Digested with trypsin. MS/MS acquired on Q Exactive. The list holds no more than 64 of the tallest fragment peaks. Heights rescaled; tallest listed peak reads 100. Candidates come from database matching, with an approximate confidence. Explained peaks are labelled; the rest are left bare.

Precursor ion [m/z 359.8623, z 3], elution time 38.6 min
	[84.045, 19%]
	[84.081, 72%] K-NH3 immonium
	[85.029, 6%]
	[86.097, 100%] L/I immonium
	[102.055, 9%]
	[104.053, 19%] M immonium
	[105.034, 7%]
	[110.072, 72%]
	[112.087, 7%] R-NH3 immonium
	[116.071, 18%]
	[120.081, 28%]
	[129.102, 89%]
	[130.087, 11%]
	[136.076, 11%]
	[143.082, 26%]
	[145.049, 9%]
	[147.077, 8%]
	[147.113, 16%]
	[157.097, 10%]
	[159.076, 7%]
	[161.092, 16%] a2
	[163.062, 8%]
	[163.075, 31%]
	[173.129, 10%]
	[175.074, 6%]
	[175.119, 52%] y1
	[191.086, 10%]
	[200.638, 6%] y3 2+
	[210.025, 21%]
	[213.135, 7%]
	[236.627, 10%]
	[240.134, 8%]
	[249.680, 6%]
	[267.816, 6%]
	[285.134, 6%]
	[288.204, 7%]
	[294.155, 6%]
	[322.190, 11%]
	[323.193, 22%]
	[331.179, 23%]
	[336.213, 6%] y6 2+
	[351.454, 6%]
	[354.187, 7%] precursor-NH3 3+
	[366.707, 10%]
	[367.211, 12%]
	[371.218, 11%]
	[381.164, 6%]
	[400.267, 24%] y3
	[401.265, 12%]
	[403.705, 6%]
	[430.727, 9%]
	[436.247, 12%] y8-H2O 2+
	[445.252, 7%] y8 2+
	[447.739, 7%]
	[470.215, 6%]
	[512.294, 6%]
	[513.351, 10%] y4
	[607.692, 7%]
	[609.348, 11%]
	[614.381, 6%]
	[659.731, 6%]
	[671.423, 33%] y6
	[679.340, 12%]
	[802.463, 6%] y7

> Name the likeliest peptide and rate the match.
TSSMGTLPKR
Est. probability: 99%
Other contenders: nothing close